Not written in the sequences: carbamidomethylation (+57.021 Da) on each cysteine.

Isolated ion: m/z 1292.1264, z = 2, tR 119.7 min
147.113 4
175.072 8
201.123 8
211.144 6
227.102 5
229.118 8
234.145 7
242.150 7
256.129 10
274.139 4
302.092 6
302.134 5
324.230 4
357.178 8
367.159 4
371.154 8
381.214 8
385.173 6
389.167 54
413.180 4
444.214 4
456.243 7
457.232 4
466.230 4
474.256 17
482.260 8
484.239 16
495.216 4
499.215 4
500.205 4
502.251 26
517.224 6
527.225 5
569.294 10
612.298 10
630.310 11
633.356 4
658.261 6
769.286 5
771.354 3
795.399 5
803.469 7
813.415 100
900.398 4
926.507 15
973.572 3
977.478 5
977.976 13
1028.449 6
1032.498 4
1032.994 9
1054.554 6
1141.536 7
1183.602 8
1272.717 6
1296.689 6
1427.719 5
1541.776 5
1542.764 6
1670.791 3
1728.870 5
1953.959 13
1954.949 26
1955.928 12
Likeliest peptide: SSVDIQPEWNMLEQIPFSTFSK
Chance of being right: 99%
Modifications: none; Precursor error: +0.8 ppm; Intensity explained: 78%; Bonds covered: 17 of 21; Measured neutral mass: 2582.238 Da
Peaks accounted for:
y1	147.113
y2	234.145
y3	381.214
y4	482.260
y5	569.294
y7	813.415
y8	926.507
y9	1054.554
y10	1183.602
y11	1296.689
y12	1427.719
y13	1541.776
y16	1953.959
y16²⁺	977.478
b2	175.072
b3	274.139
b4	389.167
b5	502.251
b6	630.310
y7-H2O	795.399
y17-H2O²⁺	1032.498
y17-NH3²⁺	1032.994
b3-H2O	256.129
b4-H2O	371.154
b5-H2O	484.239
b6-H2O	612.298
a5	474.256
int DI-CO	201.123
int IP	211.144
int PE	227.102
int DI	229.118
int IQ	242.150
int SVD	302.134
int DIQ	357.178
int PEW	413.180
int VDIQ	456.243
int PEWN	527.225
int PEWNML	771.354
y16+i	1954.949

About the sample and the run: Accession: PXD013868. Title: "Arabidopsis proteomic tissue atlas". In terms of species, the sample is from Arabidopsis thaliana. Recorded for this sample: strain: Columbia-0; genotype: wild type. Proteolysis: trypsin. Mass spectrometer Q Exactive HF, fragmentation HCD.